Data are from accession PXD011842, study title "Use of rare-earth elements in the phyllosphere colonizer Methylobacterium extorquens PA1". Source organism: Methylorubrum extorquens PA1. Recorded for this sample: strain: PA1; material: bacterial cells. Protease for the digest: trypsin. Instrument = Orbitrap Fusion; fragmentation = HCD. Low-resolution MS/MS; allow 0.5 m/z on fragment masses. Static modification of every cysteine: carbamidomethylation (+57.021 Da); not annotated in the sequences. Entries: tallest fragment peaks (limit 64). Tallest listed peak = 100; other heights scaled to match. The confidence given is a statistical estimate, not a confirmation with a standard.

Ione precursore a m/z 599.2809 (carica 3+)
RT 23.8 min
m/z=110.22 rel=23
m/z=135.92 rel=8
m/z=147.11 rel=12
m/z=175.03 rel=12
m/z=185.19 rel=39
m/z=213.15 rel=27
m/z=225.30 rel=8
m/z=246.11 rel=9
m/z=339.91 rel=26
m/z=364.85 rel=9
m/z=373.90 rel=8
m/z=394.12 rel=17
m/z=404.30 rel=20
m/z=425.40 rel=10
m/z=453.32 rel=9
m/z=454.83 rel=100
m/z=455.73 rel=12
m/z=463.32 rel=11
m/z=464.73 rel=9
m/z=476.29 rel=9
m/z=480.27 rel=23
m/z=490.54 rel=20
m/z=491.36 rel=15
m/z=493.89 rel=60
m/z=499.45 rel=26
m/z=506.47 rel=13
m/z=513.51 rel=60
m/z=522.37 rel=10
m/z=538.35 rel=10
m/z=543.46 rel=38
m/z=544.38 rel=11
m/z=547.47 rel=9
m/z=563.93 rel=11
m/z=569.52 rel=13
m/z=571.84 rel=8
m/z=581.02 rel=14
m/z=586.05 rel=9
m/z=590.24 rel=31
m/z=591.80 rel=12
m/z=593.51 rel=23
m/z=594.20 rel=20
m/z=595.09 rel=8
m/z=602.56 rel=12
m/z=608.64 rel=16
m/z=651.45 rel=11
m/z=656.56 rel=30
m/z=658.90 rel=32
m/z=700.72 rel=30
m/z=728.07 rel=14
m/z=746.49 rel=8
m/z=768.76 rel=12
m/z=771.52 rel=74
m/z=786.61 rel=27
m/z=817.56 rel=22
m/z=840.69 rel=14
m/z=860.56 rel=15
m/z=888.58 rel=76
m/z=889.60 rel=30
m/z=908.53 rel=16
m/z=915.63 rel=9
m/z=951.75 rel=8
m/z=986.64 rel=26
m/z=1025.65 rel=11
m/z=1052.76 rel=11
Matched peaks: 454.83 [y7(2+)], 888.58 [b9], 771.52 [y6], 513.51 [b10(2+)], 658.90 [b12(2+)], 889.60 [b9 M+1], 480.27 [y4], 110.22 [immonium H], 593.51 [p-H2O(3+)], 817.56 [b8], 490.54 [y8(2+)], 608.64 [y5], 908.53 [y7], 728.07 [y13(2+)], 602.56 [b5], 1025.65 [b10], 463.32 [y4-NH3], 586.05 [b11-H2O(2+)], 373.90 [b7(2+)], 746.49 [b7]
Peptide: RGQMESGAAHYQTFGR [very strong, 99%]
Mods: none; Intensity explained: 44%; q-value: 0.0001; Neutral mass: 1794.821 Da